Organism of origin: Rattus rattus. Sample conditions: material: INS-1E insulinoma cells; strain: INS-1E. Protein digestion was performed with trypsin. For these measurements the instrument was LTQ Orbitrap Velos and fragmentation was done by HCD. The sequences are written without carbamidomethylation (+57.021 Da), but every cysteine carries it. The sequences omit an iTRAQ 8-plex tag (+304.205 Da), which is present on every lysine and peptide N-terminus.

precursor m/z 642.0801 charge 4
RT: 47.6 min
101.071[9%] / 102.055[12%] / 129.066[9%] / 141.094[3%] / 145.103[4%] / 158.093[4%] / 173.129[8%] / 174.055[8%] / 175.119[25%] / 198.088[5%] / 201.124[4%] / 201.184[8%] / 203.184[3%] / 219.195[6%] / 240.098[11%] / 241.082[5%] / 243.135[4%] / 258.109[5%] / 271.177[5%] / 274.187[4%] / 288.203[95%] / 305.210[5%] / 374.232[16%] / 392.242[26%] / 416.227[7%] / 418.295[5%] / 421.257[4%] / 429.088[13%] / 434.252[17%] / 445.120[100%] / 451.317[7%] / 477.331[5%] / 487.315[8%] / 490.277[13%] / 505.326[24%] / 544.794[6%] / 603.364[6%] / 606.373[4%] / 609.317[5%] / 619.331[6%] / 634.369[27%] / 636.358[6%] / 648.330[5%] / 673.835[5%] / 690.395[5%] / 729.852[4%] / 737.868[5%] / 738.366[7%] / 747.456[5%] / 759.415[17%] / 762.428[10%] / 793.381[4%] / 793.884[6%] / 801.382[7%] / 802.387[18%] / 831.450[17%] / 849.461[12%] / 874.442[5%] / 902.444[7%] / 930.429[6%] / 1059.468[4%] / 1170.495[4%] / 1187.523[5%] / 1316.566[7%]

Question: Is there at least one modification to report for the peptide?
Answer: No, none to report.

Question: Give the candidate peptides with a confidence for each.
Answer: SIEQSIEQEEGLNRSSADLR, probability 0.99

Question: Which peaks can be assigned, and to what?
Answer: y2 at 288.203, b3 at 634.369, b1 at 392.242, y1 at 175.119, b2 at 505.326, y14^2+ at 802.387, b5-H2O at 831.450, b5 at 849.461, imm. E at 102.055, EQ-H2O internal at 240.098, b4 at 762.428, imm. Q at 101.071, SI-CO internal at 173.129, b2-H2O at 487.315, y13^2+ 13C at 738.366, y16^2+ at 902.444, y10^2+ at 544.794, y14-H2O^2+ 13C at 793.884, y13^2+ at 737.868, y11^2+ at 609.317, a2 at 477.331, intact tag at 305.210, y12^2+ at 673.835, y2-NH3 at 271.177, EQ internal at 258.109, y6 at 648.330, y14-H2O^2+ at 793.381, SI internal at 201.124, IE internal at 243.135, a3 at 606.373, y1-NH3 at 158.093

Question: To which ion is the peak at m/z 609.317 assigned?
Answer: You are looking at y11^2+ at m/z 609.317, which corresponds to the last 11 residues (EGLNRSSADLR), charge 2+.

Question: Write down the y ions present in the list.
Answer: y1, y2, y6, y10, y11, y12, y13, y14 and y16.